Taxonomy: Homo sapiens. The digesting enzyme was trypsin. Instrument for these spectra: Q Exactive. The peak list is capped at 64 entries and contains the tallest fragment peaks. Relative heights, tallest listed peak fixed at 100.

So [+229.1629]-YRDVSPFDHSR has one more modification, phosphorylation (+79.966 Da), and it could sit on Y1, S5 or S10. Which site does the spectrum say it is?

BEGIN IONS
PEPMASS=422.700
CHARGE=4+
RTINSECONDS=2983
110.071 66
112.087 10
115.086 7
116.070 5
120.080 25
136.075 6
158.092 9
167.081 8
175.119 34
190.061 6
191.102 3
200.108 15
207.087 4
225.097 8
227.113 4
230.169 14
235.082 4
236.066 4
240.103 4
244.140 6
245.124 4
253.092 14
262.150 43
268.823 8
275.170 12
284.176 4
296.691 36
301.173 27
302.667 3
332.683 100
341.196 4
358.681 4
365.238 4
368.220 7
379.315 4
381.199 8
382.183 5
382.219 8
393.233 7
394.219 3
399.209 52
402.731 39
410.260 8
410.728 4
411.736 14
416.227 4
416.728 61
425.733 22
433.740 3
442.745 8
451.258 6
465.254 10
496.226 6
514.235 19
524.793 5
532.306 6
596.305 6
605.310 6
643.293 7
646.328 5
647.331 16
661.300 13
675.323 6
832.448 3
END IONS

S5, not Y1, is consistent with b2²⁺ at 275.170, b3²⁺ at 332.683 and b4²⁺ at 382.219. Localization to S5 is in line with y2 at 262.150, y3 at 399.209 and y4 at 514.235; localization to S10 is not. The site is S5, that is, [+229.1629]-YRDVS[+79.9663]PFDHSR.

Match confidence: 99%
Peak labels:
m/z 175.119: y1
m/z 262.150: y2
m/z 399.209: y3
m/z 200.108: y3²⁺
m/z 514.235: y4
m/z 661.300: y5
m/z 393.233: b1
m/z 275.170: b2²⁺
m/z 332.683: b3²⁺
m/z 382.219: b4²⁺
m/z 158.092: y1-NH3
m/z 244.140: y2-H2O
m/z 245.124: y2-NH3
m/z 381.199: y3-H2O
m/z 382.183: y3-NH3
m/z 191.102: y3-H2O²⁺
m/z 496.226: y4-H2O
m/z 643.293: y5-H2O
m/z 532.306: b2-NH3
m/z 647.331: b3-NH3
m/z 832.448: b5-H3PO4
m/z 416.728: b5-H3PO4²⁺
m/z 465.254: b6-H3PO4²⁺
m/z 596.305: b8-H3PO4²⁺
m/z 365.238: a1
m/z 207.087: int. HS-H2O
m/z 225.097: int. HS
m/z 253.092: int. DH
m/z 110.071: imm(H)
m/z 112.087: imm(R-NH3)
m/z 120.080: imm(F)
m/z 136.075: imm(Y)
m/z 230.169: cleaved tag